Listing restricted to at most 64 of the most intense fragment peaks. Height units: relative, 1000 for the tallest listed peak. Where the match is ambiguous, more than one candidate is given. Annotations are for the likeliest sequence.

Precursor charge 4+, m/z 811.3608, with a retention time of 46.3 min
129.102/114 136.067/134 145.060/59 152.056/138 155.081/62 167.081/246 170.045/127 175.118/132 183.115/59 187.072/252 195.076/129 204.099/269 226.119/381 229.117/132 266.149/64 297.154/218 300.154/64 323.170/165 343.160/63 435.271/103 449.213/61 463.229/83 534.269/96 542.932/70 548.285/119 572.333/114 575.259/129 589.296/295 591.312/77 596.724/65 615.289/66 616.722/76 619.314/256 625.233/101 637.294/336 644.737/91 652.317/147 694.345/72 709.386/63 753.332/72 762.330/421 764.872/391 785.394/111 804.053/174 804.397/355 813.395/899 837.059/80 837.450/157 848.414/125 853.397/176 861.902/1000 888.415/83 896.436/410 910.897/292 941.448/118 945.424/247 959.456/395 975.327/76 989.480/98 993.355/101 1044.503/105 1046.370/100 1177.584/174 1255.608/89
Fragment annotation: 175.118 [y1] | 226.119 [internal-PGA] | 266.149 [internal-PPA] | 297.154 [internal-APQ] | 323.170 [internal-PPQ] | 435.271 [y3] | 548.285 [internal-PPGAPQ] | 572.333 [y4] | 575.259 [y14^3] | 589.296 [y9^2] | 637.294 [b8] | 652.317 [y11-H3PO4^2] | 709.386 [y5] | 764.872 [y13-H3PO4^2] | 813.395 [b10-H2O] | 837.450 [y6] | 888.415 [b11] | 941.448 [b12-H2O] | 945.424 [y16-H3PO4^2] | 959.456 [b12] | 1177.584 [y9] | 1255.608 [b15]
Match: AGADGPPAPPGAPQAPS[+79.9663]PPQGS[+79.9663]PQDQHHFLR
Est. probability: 0.90
PTMs: phosphorylation on S17 and phosphorylation on S22 | Molecular formula: C135H202N42O48P2 | Calculated monoisotopic mass: 3241.4132 Da | Error: +0.3 ppm | Bonds covered: 11 of 30 | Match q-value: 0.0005 | Organism: Homo sapiens | Precursor neutral mass: 3241.414 Da | Order not fixed by the main ion series: A1-A8, P9-G11, P13-A15, P16-S17, P18-S22, P23-D25, F29-L30

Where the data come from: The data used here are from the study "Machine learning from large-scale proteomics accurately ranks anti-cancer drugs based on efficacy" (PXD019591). This one is from Homo sapiens. Proteomic and phosphoproteomic profiling of a panel of AML, esophageal and hepatocellular carcinoma cell lines, each grown in three independent cultures, to train a machine learning model that ranks anti-cancer drugs by efficacy. Runs are basal profiles without drug treatment. Protease: trypsin. Instrument: Q Exactive Plus.